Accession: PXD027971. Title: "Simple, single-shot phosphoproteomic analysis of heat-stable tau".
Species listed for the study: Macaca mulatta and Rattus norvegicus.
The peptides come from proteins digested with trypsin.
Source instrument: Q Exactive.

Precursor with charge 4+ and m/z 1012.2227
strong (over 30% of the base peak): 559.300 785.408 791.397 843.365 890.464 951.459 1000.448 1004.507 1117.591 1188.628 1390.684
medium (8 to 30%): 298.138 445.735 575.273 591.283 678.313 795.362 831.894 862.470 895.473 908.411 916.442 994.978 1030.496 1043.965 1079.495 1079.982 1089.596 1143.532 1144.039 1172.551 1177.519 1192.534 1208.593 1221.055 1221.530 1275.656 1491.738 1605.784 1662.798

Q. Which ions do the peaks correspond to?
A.
y5	575.273
y7 +PL	785.408
y10 +PQS[Phospho]	1177.519
y15 2+	908.411
y17 2+ +PS	1000.448
y18 2+ +S	1043.965
y19 2+ +A	1079.495
y21 2+ +PE	1192.534
y21 3+	795.362
y22 2+ +G	1221.055
b5	591.283
b6 +S	678.313
b7 +L	791.397
b8 +V	890.464
b8 2+	445.735
b9 +N	1004.507
b10 +L	1117.591
b10 2+	559.300
b11 +A	1188.628
b12 +S	1275.656
b13 +D	1390.684
b14 +T	1491.738
b15 +N	1605.784
b16 +G	1662.798
b16 2+	831.894
y17-H3PO4 2+	951.459
y18-H3PO4 2+	994.978
y19-H3PO4 2+	1030.496
y21-H3PO4 2+	1143.532
a8	862.470
a10	1089.596
int. PEA	298.138
y21-H3PO4 2+ M+1	1144.039

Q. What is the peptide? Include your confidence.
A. [Gln->pyro-Glu]-QRPPESLVNLASDTNGPEASPSPC[Carbamidomethyl]RPQPQS[Phospho]PLGNQEK
Assignment confidence: firm, 99%
Competing matches: -

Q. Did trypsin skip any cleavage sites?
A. No site was missed.